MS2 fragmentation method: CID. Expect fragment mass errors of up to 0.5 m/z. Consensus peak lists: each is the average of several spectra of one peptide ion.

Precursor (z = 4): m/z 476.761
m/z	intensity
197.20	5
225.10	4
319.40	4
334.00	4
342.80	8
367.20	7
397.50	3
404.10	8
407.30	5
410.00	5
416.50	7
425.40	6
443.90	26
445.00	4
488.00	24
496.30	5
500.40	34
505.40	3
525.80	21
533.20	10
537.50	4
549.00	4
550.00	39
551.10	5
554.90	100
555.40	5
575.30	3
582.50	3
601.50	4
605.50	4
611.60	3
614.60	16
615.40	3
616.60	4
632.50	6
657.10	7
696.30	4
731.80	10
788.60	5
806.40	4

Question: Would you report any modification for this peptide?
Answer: No, nothing to report.

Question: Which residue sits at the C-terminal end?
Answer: K (lysine).

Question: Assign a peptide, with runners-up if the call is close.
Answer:
1) EISLAYEVLSDPQRRK | confident

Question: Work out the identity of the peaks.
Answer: 443.90 y7^2+ | 500.40 y8^2+ | 550.00 y9^2+ | 614.60 y10^2+ | 731.80 y12^2+ | 488.00 y12^3+ | 525.80 y13^3+ | 554.90 y14^3+ | 806.40 b7 | 225.10 b2-18 | 496.30 b5-18

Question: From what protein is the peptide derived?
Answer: Protein psi1 (psi1, Q09912), residues 47 to 62.

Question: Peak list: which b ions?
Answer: b7.